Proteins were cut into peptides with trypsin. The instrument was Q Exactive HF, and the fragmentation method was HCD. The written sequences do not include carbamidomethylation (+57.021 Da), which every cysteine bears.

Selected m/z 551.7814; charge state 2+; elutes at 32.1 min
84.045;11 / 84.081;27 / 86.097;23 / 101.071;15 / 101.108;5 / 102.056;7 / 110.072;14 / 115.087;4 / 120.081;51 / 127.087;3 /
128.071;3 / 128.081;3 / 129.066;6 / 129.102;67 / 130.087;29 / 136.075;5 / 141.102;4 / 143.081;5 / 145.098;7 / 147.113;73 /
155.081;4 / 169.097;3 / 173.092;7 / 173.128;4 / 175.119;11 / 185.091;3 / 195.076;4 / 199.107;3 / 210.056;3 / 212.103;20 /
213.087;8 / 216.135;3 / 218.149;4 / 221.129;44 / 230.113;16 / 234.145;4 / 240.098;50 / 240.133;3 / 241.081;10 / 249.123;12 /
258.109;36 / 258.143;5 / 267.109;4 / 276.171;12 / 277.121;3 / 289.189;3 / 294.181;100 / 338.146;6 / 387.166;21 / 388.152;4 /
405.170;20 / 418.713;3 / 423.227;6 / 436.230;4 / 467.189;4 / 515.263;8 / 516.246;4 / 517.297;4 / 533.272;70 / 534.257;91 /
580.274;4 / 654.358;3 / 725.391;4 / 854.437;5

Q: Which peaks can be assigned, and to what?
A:
mz,ion
147.11,y1
517.30,y4
654.36,y5
725.39,y6
854.44,y7
249.12,b2
129.10,y1-H2O
130.09,y1-NH3
258.14,y2-NH3
418.71,y7-H2O++
221.13,a2
338.15,internal-EAH
467.19,internal-EAHE
84.05,Imm-E-H2O
84.08,Imm-K-NH3
86.10,Imm-L/I
101.07,Imm-Q
101.11,Imm-K
102.06,Imm-E
110.07,Imm-H
120.08,Imm-F

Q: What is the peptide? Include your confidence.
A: TFEAHELQK
Assignment confidence: 0.99

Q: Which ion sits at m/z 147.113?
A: The ion y1 accounts for m/z 147.113: the last residue (K), charge 1+.